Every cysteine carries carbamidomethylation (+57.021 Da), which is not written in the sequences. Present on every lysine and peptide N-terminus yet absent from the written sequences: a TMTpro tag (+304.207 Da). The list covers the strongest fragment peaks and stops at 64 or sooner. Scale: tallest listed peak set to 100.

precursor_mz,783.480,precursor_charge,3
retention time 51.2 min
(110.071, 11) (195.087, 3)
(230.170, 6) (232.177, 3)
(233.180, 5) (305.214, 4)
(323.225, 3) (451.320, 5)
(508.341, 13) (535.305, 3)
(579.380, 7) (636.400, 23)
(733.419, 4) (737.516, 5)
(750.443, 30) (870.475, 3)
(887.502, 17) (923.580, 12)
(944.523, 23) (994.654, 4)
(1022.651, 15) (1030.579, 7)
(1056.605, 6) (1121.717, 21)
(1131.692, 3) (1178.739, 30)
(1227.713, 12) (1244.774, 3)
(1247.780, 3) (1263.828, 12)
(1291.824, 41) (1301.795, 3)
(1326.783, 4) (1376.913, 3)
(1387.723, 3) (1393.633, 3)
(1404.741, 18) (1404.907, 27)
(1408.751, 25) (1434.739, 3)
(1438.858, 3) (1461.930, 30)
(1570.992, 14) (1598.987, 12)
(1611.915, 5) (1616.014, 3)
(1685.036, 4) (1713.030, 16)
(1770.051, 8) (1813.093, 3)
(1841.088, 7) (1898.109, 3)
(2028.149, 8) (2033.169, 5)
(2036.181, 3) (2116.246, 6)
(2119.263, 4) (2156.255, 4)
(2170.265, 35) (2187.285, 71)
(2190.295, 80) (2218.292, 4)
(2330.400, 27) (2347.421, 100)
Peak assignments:
  451.320 y1
  508.341 y2
  579.380 y3
  636.400 y4
  750.443 y5
  887.502 y6
  944.523 y7
  1227.713 y10
  1326.783 y11
  1611.915 y14
  737.516 b1
  923.580 b3
  1022.651 b4
  1121.717 b5
  1178.739 b6
  1291.824 b7
  1404.907 b8
  1461.930 b9
  1598.987 b10
  1713.030 b11
  1770.051 b12
  1841.088 b13
  1898.109 b14
  733.419 y5-NH3
  870.475 y6-NH3
  994.654 a4
  1263.828 a7
  1376.913 a8
  1570.992 a10
  1685.036 a11
  1813.093 a13
  195.087 int(GH)
  110.071 Imm-H
  305.214 tag ion
Peptide: KGEVVGLLGHNGAGK
Estimated confidence: 99%
Molecular formula: C86[13C]21H181N23[15N]6O28
Intensity explained: 49%
Backbone bonds with an ion: 13 of 14
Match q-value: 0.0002
Neutral mass: 2347.418 Da
Residues whose order the peaks leave open: G2-E3

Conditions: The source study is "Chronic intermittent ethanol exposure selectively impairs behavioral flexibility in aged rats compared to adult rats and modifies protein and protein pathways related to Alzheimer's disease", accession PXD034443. Taxonomy: Rattus norvegicus. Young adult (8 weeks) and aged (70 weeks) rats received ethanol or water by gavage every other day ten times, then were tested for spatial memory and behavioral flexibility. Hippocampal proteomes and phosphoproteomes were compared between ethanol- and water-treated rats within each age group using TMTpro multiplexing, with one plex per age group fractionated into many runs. The digest was prepared with trypsin. Which instrument? Q Exactive HF.